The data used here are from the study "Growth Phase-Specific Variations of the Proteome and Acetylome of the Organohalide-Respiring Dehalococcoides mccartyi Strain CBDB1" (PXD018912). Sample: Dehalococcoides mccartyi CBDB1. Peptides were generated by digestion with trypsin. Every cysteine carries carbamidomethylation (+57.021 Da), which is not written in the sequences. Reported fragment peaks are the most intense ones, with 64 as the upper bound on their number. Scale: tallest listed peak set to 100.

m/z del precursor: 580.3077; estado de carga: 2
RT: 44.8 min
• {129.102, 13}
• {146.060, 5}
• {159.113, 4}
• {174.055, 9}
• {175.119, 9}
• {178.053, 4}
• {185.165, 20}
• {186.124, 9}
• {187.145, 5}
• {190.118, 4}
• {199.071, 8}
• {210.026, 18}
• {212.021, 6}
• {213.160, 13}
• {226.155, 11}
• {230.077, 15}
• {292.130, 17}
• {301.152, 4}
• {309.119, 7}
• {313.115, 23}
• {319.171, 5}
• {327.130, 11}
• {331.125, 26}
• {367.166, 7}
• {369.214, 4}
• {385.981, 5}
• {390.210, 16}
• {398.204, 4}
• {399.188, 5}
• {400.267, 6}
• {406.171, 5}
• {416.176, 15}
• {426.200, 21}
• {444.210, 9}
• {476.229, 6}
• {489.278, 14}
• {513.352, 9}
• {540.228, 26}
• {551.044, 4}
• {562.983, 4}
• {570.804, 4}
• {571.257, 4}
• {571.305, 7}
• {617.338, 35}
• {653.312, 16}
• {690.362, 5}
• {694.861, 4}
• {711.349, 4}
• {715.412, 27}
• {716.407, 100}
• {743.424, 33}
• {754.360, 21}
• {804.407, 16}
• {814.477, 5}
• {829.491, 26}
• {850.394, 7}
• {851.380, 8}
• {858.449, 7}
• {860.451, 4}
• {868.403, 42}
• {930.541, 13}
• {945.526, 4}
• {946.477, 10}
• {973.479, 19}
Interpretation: DNTIVQVASGR (near certain)
Modifications: none; Formula: C47H82N16O18; Theoretical neutral mass: 1158.5993 Da; Share of listed intensity explained: 39%; Bonds covered: 8 of 10; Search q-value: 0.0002; Protein: Archaeal-type glutamate synthase [NADPH] (gltB, Q3Z7F6); Order not shown by the fragments: D1-N2, S9-G10
Annotated peaks:
175.119: y1
230.077: b2
313.115: b3-18
319.171: y3
331.125: b3
390.210: y4
426.200: b4-18
444.210: b4
489.278: y5
571.305: p-18^2
617.338: y6
716.407: y7
829.491: y8
930.541: y9